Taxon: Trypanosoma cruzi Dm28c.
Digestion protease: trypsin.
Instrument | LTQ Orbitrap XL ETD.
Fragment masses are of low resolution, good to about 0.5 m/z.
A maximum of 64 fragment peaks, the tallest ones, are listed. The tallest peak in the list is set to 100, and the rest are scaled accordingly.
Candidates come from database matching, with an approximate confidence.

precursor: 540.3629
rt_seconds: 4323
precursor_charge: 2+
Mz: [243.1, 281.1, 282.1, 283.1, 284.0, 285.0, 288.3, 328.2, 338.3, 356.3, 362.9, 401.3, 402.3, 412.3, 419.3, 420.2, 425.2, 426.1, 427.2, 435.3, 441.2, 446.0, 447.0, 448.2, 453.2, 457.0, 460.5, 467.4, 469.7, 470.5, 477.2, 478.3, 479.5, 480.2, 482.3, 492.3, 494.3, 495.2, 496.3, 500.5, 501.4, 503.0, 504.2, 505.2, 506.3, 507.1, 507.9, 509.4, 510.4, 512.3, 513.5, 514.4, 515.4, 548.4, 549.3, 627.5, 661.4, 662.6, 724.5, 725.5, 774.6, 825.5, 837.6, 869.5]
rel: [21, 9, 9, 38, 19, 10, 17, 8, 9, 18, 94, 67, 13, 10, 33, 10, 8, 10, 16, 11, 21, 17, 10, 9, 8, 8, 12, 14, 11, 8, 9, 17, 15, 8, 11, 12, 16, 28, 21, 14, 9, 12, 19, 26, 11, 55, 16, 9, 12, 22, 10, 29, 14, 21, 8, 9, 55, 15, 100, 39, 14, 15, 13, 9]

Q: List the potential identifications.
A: ELLPLILLR 99%

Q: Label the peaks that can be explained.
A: 243.1 b(2); 288.3 y(2); 328.2 a(3); 338.3 b(3)-H2O; 356.3 b(3); 362.9 y(6)^2+; 401.3 y(3); 402.3 y(3) iso1; 419.3 y(7)^2+; 425.2 a(4); 453.2 b(4); 514.4 y(4); 548.4 b(5)-H2O; 549.3 b(5)-H2O iso1; 627.5 y(5); 661.4 b(6)-H2O; 662.6 b(6)-H2O iso1; 724.5 y(6); 725.5 y(6) iso1; 837.6 y(7)

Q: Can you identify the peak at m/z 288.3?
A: Ion: y(2). m/z: 288.3. Corresponds to the last 2 residues (LR), charge 1+.

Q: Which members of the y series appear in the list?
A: y2, y3, y4, y5, y6 and y7.

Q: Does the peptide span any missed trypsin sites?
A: Missed sites: 0.